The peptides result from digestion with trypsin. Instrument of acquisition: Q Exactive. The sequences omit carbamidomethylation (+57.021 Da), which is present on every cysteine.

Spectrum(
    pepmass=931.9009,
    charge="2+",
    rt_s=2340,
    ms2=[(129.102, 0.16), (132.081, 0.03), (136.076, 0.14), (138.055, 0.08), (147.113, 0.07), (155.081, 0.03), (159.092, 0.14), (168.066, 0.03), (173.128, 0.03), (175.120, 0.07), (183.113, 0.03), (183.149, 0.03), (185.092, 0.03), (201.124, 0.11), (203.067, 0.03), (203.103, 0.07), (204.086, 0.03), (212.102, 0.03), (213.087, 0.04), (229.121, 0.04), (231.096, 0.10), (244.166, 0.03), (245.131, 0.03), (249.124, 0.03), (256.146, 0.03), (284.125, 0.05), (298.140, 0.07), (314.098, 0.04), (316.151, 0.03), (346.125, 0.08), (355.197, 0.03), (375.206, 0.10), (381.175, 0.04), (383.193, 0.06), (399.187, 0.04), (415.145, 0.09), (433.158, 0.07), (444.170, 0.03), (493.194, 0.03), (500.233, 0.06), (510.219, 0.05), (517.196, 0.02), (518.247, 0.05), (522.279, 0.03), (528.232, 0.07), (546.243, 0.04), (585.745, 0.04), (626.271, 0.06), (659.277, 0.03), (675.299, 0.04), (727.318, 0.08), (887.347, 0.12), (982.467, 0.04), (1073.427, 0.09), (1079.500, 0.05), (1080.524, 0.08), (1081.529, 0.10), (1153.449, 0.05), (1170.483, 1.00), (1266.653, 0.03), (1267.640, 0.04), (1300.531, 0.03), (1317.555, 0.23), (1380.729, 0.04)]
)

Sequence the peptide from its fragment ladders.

The precursor m/z of 931.9009 at charge 2+ translates to a neutral mass of 1861.787 Da.

y ladder (C-terminus first), start = water + proton (19.018):
y1 175.120: +156.102 = R
y 626.271: +451.151 = an open gap
y 727.318: +101.047 = T
y 887.347: +160.029 = C(+57.02)
y 1073.427: +186.080 = W
y 1170.483: +97.056 = P
y 1317.555: +147.072 = F
From the final y ion to the full peptide (MH+): 545.24 = an open gap

b-ion ladder, read starting at the N-terminus, from a single proton (1.007):
b2 231.096: +230.089 = a gap that could be E + T
b3 346.125: +115.029 = D
b4 433.158: +87.033 = S
b5 546.243: +113.085 = L/I

These singly charged ions give only part of the sequence: {230.089}DSLFPWCT{451.151}R. I and L are not distinguished.

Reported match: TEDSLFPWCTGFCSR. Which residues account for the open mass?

230.089 = TE (calculated 230.090)
451.151 = GFC(cam)S (calculated 451.153)
Whole peptide: calculated 1861.776 Da, measured 1861.787.

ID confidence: 90%
Interpreted peaks: y1 at 175.120, y5 at 626.271, y6 at 727.318, y7 at 887.347, y7²⁺ at 444.170, y8 at 1073.427, y9 at 1170.483, y9²⁺ at 585.745, y10 at 1317.555, y10²⁺ at 659.277, b2 at 231.096, b3 at 346.125, b4 at 433.158, b5 at 546.243, y9-NH3 at 1153.449, y10-NH3 at 1300.531, b2-H2O at 213.087, b4-H2O at 415.145, b5-H2O at 528.232, b6-H2O at 675.299, a2 at 203.103, a5 at 518.247, int SL-CO at 173.128, int SL-H2O at 183.113, int SL at 201.124, int DS at 203.067, int DSL-H2O at 298.140, int DSL at 316.151, W immonium at 159.092